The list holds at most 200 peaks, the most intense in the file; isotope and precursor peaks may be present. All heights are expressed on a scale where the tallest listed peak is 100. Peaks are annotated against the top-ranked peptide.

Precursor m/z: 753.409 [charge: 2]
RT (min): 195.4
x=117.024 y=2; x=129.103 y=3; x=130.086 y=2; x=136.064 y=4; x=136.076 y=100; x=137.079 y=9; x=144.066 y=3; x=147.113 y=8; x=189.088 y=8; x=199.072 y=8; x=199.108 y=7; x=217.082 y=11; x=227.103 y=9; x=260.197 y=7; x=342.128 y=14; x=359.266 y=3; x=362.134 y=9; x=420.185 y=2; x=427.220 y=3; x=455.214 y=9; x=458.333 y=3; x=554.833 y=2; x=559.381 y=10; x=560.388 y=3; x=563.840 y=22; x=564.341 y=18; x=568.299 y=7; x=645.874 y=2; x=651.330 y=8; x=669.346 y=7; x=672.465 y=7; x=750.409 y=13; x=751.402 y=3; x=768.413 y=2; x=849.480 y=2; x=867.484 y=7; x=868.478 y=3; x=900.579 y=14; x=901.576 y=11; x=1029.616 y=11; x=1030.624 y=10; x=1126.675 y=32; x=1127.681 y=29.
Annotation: [(147.113, "y_1 +K"), (260.197, "y_2 +L"), (359.266, "y_3 +V"), (458.333, "y_4 +V"), (559.381, "y_5 +T"), (672.465, "y_6 +L"), (900.579, "y_8 +DL"), (1029.616, "y_9 +E"), (1126.675, "y_10 +P"), (563.840, "y_10++"), (217.082, "b_2 +DT"), (129.103, "y_1-H2O"), (130.086, "y_1-NH3"), (554.833, "y_10-H2O++"), (199.072, "b_2-H2O"), (362.134, "b_3-H2O"), (189.088, "a_2"), (199.108, "PE-CO internal"), (227.103, "PE internal"), (342.128, "PED internal"), (455.214, "PEDL internal"), (568.299, "PEDLL internal"), (669.346, "PEDLLT internal"), (136.076, "Y immonium"), (137.079, "Y immonium isotope"), (560.388, "y_5 isotope"), (564.341, "y_10++ isotope"), (901.576, "y_8 isotope"), (1030.624, "y_9 isotope"), (1127.681, "y_10 isotope")]
Candidate: DTYPEDLLTVVLK (confidence 0.99)
Modified residues: none | Calculated monoisotopic mass: 1504.8025 Da | Matched intensity: 88% | Backbone bonds with an ion: 10 of 12

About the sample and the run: The protease here was trypsin. What were the spectra measured on? Q Exactive.